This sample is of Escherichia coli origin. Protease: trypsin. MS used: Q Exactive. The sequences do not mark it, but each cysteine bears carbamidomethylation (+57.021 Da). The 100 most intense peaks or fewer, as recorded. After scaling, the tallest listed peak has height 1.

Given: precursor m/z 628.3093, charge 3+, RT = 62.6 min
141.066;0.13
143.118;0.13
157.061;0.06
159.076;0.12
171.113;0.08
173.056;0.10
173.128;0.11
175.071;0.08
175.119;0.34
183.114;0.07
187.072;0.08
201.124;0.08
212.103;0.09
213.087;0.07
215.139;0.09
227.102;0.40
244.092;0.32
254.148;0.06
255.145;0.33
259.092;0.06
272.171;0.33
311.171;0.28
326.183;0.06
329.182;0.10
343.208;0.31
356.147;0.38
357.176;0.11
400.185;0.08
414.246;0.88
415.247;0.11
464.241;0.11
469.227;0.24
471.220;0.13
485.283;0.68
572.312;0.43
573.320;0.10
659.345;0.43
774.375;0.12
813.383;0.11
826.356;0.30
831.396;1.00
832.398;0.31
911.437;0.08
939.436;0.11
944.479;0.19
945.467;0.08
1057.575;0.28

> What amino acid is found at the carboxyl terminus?
Arginine, symbol R.

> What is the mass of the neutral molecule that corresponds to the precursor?
1881.906 Da, the result of (m/z minus 1.00728) times 3.

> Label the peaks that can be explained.
175.12 y1 +R, 272.17 y2 +P, 343.21 y3 +A, 414.25 y4 +A, 485.28 y5 +A, 572.31 y6 +S, 659.35 y7 +S, 774.38 y8 +N(deam), 831.40 y9 +G, 944.48 y10 +L, 187.07 b2 +AD, 244.09 b3 +G, 357.18 b4 +I, 471.22 b5 +N, 826.36 b8 +PEE, 939.44 b9 +L, 255.15 y2-NH3, 326.18 y3-NH3, 813.38 y9-H2O, 159.08 a2, 329.18 a4, 143.12 internal-GI-CO, 157.06 internal-SS-H2O, 171.11 internal-GI, 173.06 internal-DG, 175.07 internal-SS, 212.10 internal-NP, 227.10 internal-PE, 259.09 internal-EE, 311.17 internal-AAAP, 356.15 internal-PEE, 400.19 internal-DGIN, 469.23 internal-PEEL, 415.25 y4 isotope, 573.32 y6 isotope, 832.40 y9 isotope

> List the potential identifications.
ADGINPEELLGN(deam)SSAAAPR - 99%

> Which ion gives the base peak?
The ion y9 gives the peak at m/z 831.396; it corresponds to the last 9 residues (GNSSAAAPR), charge 1+.